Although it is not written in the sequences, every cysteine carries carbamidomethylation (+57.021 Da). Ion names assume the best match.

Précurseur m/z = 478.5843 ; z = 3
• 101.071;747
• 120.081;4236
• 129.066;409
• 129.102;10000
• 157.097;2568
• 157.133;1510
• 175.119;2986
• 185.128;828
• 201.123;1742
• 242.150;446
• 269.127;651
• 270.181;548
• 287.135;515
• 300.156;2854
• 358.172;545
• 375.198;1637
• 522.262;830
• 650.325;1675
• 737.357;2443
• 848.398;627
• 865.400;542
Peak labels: {"y1 +R": 175.12, "y3 +AE": 375.20, "y4 +F": 522.26, "y6 +GA": 650.33, "y7 +S": 737.36, "b2 +GV": 157.10, "b3 +L": 270.18, "y2-17": 287.14, "y3-17": 358.17, "a2": 129.10, "internal GA": 129.07, "internal LA-28": 157.13, "internal LA": 185.13, "internal IQ": 242.15, "internal LAD": 300.16, "imm(Q)": 101.07, "imm(F)": 120.08}
Candidate: GVLADIQSGAFAER
Confidence: 99%
Molecular formula: C62H100N18O21
Monoisotopic mass: 1432.7310 Da
Error: +0.0 ppm
Intensity explained: 91%
Neutral mass: 1432.731 Da
Residues the ladder does not order: G1-V2, A4-Q7, G9-A10, A12-E13

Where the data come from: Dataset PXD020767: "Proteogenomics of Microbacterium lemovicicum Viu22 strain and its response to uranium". Sample from Microbacterium sp. LEw-1055. Sample details: strain: Viu22. Digestion of the proteins employed trypsin. Source instrument: Q Exactive HF.